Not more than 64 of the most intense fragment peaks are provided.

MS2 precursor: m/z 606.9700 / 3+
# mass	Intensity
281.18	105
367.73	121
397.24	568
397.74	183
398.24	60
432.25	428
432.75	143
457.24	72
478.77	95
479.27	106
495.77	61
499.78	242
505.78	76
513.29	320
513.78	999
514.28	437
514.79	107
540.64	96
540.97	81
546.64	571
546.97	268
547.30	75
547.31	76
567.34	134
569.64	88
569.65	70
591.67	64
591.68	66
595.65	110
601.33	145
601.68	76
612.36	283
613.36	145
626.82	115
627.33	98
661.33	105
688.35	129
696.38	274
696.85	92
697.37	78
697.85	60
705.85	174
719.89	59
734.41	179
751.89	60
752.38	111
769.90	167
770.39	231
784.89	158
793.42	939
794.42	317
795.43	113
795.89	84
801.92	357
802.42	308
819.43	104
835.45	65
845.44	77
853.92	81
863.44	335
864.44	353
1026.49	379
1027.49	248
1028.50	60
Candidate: LHRTPEEYPESAKVY
ID confidence: high
Modifications: none
Chemical formula: C82H123N21O26
Precursor mass error: -3.6 ppm
Bonds covered: 9 of 14
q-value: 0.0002
From protein: N(G),N(G)-dimethylarginine dimethylaminohydrolase 1 (DDAH1, O94760)
Position in protein: 235-249
Observed mass: 1817.888 Da
Peak assignments: y2 at 281.18, b6++ at 367.73, y7++ at 397.24, b7++ at 432.25, y8++ at 478.77, b8++ at 513.78, b14+++ at 546.64, y5 at 567.34, b10++ at 626.82, b11-H2O++ at 661.33, y6 at 696.38, b12-H2O++ at 696.85, b12++ at 705.85, b6 at 734.41, b13++ at 769.90, y13++ at 784.89, y7 at 793.42, y7 isotope at 794.42, b14++ at 819.43, b7-H2O at 845.44, b7 at 863.44, b8 at 1026.49, b8 isotope at 1027.49

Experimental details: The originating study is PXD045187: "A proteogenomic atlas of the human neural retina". Biological source: Homo sapiens. Conditions of this sample: material: neural retina; clinical group: healthy (no visual impairment). For digestion, chymotrypsin was used. Acquired on timsTOF Pro 2. MS2 resolution: low (0.5 m/z tolerance).